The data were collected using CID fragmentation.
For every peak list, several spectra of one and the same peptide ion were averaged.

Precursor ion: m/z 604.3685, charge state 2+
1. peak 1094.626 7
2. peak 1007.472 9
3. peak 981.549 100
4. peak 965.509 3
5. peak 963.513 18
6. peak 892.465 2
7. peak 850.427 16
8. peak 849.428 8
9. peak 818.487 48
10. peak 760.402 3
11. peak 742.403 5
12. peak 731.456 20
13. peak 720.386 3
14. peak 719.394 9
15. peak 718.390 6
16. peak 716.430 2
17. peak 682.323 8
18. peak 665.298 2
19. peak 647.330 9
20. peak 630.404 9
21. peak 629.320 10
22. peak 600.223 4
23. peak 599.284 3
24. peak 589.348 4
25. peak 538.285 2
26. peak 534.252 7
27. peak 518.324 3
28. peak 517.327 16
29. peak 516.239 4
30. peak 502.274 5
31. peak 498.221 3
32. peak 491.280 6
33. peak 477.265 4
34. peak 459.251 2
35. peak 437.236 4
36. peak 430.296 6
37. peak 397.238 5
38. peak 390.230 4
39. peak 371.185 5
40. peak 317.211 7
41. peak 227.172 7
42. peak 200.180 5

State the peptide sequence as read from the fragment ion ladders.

Charge 2+ and m/z 604.3685 put the neutral mass of the precursor at 1206.722 Da.

y ladder, read from the C-terminal end, beginning with water plus a proton (19.018):
y(n) 317.211: +298.193 = a stretch of undetermined residues
y(n) 430.296: +113.085 = L/I
y(n) 517.327: +87.031 = S
y(n) 630.404: +113.077 = L/I
y(n) 731.456: +101.052 = T
y(n) 818.487: +87.031 = S
y(n) 981.549: +163.062 = Y
y(n) 1094.626: +113.077 = L/I
What is left from the last y ion to MH+: 113.10 = L/I

b ladder, read from the N-terminal end, beginning with a proton (1.007):
b2 227.172: +226.165 = maybe L/I + L/I
b3 390.230: +163.058 = Y
b4 477.265: +87.035 = S

Reading, N- to C-terminus: LLYSTLSL<gap 298.193> (unresolved stretches are given as masses). L = Leu or Ile.

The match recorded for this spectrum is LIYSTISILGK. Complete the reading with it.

- LGK: calculated 298.200, observed 298.193
Peptide mass: 1206.722 Da (calculated).

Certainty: secure
Identified fragments: [(227.172, "b2"), (317.211, "y3"), (390.230, "b3"), (430.296, "y4"), (459.251, "b4-H2O"), (477.265, "b4"), (491.280, "y9++"), (517.327, "y5"), (518.324, "y5 M+1"), (630.404, "y6"), (731.456, "y7"), (760.402, "b7-H2O"), (818.487, "y8"), (981.549, "y9"), (1094.626, "y10")]